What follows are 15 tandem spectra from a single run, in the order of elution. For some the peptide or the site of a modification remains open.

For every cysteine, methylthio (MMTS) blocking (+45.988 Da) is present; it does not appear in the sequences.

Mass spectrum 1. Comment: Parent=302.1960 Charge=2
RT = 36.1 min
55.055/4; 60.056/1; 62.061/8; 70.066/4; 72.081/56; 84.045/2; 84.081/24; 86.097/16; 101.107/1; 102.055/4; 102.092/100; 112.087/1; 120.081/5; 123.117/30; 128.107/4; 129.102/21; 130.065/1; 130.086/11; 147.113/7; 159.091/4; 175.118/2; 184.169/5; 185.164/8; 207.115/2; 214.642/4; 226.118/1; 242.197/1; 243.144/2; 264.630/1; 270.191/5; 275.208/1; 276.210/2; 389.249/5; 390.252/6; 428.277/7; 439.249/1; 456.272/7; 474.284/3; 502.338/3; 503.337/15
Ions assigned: -
Peptide: none found

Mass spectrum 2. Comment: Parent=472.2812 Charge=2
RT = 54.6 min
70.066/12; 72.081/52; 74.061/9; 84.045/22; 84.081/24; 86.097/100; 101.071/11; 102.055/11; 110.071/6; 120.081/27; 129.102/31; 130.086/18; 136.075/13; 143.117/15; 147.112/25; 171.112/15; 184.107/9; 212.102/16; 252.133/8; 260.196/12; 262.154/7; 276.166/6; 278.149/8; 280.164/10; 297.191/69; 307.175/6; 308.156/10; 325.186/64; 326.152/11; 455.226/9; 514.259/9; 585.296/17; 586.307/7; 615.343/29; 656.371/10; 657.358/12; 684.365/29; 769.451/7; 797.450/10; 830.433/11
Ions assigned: -
Peptide: unknown

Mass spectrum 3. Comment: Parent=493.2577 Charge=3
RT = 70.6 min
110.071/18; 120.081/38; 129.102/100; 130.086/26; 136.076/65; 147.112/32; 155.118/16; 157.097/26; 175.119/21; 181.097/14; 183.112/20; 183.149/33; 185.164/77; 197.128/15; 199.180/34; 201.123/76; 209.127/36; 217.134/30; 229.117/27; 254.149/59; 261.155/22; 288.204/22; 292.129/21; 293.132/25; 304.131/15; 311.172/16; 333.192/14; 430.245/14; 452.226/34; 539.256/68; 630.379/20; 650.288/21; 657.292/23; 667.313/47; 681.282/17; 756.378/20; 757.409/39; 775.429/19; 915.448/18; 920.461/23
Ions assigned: -
Peptide: unknown

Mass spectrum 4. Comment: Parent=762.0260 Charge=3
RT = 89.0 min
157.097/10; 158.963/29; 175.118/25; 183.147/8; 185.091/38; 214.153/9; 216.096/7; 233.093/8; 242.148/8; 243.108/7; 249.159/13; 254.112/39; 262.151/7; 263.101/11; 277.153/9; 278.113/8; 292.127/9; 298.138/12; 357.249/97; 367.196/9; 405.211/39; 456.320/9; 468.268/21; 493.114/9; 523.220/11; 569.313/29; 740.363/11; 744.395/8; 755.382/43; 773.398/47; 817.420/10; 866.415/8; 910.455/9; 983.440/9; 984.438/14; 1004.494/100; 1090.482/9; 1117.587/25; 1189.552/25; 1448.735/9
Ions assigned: -
Peptide: no peptide assigned

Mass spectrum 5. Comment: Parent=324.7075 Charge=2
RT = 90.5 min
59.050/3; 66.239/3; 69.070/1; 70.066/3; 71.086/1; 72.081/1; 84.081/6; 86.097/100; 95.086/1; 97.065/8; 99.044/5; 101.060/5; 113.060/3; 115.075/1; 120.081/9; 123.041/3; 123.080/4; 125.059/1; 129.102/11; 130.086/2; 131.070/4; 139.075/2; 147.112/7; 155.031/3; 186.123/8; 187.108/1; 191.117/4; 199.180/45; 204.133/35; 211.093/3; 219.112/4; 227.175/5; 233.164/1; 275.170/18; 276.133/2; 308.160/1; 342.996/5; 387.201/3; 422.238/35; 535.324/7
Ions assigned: -
Peptide: no confident match

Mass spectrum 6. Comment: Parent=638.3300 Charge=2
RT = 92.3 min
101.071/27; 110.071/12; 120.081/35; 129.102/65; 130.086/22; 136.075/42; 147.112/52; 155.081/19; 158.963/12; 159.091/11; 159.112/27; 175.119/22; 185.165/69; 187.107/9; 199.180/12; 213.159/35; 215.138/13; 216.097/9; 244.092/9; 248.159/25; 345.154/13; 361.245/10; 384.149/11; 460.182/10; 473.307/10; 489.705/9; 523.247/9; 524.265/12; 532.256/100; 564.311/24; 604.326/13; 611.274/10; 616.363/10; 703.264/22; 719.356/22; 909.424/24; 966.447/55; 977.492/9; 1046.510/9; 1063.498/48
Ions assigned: -
Peptide: no reliable match

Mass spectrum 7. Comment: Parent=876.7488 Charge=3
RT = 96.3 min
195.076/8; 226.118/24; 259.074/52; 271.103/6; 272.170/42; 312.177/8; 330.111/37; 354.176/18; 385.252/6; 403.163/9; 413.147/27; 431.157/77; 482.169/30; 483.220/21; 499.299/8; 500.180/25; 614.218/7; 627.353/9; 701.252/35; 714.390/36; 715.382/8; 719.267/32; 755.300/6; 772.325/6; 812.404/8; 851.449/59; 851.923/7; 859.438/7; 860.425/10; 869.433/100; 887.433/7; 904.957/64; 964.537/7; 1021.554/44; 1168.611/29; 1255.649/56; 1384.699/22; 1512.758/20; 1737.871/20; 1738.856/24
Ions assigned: -
Peptide: no confident match

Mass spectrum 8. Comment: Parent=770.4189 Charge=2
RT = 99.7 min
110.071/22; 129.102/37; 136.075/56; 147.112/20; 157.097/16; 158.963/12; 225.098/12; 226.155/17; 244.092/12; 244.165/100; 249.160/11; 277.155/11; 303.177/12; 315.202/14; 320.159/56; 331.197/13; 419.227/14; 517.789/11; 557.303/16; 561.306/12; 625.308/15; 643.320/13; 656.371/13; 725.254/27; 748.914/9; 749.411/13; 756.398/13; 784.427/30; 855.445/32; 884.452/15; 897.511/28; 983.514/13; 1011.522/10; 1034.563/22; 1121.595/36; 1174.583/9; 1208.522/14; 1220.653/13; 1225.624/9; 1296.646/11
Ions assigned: -
Peptide: not identified

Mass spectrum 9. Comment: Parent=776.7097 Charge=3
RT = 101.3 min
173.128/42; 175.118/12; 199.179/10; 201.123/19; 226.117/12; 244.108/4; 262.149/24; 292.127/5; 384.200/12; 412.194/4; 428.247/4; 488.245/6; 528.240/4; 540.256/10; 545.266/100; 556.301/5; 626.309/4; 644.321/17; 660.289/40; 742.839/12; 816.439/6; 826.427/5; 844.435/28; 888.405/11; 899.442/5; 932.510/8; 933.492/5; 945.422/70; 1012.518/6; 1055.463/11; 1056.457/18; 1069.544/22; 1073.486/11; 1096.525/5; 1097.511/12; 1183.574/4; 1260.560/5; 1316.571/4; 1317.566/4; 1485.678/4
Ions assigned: -
Peptide: none found

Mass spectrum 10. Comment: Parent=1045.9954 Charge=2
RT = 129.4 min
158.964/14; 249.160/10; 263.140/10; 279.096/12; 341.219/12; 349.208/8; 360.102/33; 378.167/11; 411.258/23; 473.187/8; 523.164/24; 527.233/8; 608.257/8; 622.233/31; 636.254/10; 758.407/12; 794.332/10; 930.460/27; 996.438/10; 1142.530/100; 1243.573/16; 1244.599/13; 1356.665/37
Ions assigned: 1356.665 -> y10 | 636.254 -> b5 | 608.257 -> a5
Peptide: MLELCVCWARQKVTYR
Chance of being right: 60%
Runners-up: other 40%

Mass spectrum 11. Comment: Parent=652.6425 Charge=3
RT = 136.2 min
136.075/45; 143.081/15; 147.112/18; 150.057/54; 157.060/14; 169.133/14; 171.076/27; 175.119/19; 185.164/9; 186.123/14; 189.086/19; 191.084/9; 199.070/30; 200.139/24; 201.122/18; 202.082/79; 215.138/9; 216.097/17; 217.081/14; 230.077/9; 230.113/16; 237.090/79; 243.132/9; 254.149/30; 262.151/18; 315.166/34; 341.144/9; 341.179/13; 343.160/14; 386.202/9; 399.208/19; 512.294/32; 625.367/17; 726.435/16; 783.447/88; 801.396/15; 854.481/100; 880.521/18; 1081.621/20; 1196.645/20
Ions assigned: -
Peptide: no confident match
Seems to contain ions of: ESTSENLDNLAGTILHSR [z=3] - 175.119 -> y1 | 217.081 -> b2 | 262.151 -> y2 | 399.208 -> y3 | 512.294 -> y4 | 783.447 -> y7 | 854.481 -> y8 | 1196.645 -> y11

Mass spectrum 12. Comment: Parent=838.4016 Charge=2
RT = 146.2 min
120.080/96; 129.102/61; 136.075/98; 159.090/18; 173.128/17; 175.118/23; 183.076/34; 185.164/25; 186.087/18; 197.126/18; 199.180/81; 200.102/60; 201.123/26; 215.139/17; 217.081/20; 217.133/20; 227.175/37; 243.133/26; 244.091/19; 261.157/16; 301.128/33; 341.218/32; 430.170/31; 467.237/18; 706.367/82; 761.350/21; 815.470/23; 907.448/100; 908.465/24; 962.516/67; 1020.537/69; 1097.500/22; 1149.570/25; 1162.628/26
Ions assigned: -
Peptide: unidentified

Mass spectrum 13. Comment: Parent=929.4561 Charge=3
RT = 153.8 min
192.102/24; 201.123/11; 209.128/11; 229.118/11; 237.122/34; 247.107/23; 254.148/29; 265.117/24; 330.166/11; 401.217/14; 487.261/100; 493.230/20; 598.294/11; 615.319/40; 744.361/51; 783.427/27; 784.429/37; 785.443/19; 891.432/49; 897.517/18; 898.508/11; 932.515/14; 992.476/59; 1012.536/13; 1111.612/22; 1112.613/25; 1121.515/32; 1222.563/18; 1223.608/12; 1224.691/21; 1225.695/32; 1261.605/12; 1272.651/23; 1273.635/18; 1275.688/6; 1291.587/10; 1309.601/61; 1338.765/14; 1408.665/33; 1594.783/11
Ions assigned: -
Peptide: none found

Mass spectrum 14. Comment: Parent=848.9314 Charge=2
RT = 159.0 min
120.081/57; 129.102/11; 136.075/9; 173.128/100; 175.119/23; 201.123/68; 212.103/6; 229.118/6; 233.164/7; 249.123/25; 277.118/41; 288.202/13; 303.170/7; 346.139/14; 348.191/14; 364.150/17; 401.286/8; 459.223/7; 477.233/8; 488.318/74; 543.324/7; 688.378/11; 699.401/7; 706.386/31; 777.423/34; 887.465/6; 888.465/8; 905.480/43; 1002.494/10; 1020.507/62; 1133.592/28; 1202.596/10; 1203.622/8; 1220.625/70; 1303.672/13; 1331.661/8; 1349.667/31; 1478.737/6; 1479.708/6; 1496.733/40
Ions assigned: -
Peptide: unassigned

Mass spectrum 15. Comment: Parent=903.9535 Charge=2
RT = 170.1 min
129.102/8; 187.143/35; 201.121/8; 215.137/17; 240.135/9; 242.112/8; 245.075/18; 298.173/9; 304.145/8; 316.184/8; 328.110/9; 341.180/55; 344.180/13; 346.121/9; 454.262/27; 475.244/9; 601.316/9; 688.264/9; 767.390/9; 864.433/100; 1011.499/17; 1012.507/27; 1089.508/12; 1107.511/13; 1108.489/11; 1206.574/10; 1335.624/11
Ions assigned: -
Peptide: not identified

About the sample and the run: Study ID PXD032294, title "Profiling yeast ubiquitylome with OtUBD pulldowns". The specimen is from Saccharomyces cerevisiae. Sample details: material: whole cell lysate, affinity pulldown eluate; medium: YPD; time: mid-exponential phase. Proteins were proteolysed with trypsin. Instrument for these spectra: Q Exactive.